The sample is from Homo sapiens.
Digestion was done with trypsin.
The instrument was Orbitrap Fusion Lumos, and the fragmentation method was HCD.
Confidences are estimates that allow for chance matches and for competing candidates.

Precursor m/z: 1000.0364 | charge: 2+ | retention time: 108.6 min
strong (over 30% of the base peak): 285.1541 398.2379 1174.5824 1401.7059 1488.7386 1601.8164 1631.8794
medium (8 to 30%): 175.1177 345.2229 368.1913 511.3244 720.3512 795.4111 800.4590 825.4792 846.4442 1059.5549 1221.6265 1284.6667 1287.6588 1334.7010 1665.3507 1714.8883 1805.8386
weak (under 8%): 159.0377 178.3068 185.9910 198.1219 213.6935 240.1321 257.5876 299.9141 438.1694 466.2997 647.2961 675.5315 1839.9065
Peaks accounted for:
* 175.1177 = y1
* 345.2229 = y3
* 800.4590 = y7
* 1059.5549 = y9
* 1174.5824 = y10
* 1287.6588 = y11
* 1401.7059 = y12
* 1488.7386 = y13
* 1601.8164 = y14
* 285.1541 = b2
* 398.2379 = b3
* 511.3244 = b4
* 825.4792 = b7
Best hit: [Carbamidomethyl]-LNIISNLDC[Carbamidomethyl]VNEVIGIR
Chance of being right: 0.65